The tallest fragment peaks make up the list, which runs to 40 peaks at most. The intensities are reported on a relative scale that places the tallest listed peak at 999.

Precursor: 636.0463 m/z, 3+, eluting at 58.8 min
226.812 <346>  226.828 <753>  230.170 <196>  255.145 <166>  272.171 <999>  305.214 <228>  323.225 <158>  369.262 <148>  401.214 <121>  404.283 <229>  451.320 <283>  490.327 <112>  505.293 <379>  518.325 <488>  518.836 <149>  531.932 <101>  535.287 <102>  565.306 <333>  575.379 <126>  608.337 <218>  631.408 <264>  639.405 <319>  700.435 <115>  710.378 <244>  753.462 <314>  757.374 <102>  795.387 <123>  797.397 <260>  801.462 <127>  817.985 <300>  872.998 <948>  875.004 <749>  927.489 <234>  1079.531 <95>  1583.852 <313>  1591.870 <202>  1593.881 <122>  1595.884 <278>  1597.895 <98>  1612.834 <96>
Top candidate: [TMTpro]-K[TMTpro]LEGLQVEEPR
Confidence: 0.99
Modifications: a TMTpro tag on the N-terminus and a TMTpro tag on K1
Elemental formula: C72[13C]14H146N18[15N]4O25
Backbone bonds with an ion: 7 of 10
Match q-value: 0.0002
Neutral mass: 1905.117 Da
Annotated peaks: y2 272.171, b6++ 639.405, b8++ 753.462, b9++ 817.985, y8 927.489, tag ion 305.214, y2-NH3 255.145, b4++ 518.836, b1++ 369.262, b5++ 575.379, y3 401.214, b3++ 490.327

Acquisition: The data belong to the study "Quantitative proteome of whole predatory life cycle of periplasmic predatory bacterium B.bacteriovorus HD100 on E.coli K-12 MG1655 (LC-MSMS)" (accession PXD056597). The origin of the sample is Bdellovibrio bacteriovorus HD100. The sample: strain: HD100 and K-12 MG1655; material: cell pellet; genotype: wild type; medium: Ca/HEPES buffer. Protease used: trypsin. Note that the instrument was Orbitrap Fusion Lumos.